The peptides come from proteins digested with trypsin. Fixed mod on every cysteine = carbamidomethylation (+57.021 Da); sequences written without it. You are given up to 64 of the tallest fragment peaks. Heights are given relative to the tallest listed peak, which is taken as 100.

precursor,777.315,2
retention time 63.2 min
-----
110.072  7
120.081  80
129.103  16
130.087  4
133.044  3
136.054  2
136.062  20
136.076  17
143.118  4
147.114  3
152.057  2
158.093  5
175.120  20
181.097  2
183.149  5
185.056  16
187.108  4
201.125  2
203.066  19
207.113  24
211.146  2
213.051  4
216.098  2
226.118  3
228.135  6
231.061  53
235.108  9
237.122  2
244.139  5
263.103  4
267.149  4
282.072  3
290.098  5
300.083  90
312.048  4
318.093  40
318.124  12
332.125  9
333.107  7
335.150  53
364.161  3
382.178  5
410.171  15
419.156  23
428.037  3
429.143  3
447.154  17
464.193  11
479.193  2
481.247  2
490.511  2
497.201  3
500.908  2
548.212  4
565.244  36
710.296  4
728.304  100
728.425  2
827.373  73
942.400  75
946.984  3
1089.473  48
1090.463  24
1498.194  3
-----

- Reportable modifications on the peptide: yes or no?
  No, none to report.

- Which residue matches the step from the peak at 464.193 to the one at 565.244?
  The residue matching the gap of 101.051 is threonine (T), residue mass 101.048.

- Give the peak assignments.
  175.12 y1, 335.15 y2, 464.19 y3, 565.24 y4, 728.30 y5, 827.37 y6, 942.40 y7, 1089.47 y8, 231.06 b2, 318.09 b3, 158.09 y1-17, 318.12 y2-17, 548.21 y4-17, 710.30 y5-18, 213.05 b2-18, 300.08 b3-18, 447.15 b4-18, 203.07 a2, 290.10 a3, 207.11 internal SF-28, 235.11 internal SF, 263.10 internal FD, 382.18 internal SFF, 410.17 internal FFD, 497.20 internal DSFF, 120.08 F immonium, 133.04 C(cam) immonium, 136.08 Y immonium

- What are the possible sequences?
  #1 DDSFFDVYTECR | confident, 99%

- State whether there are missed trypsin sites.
  None present.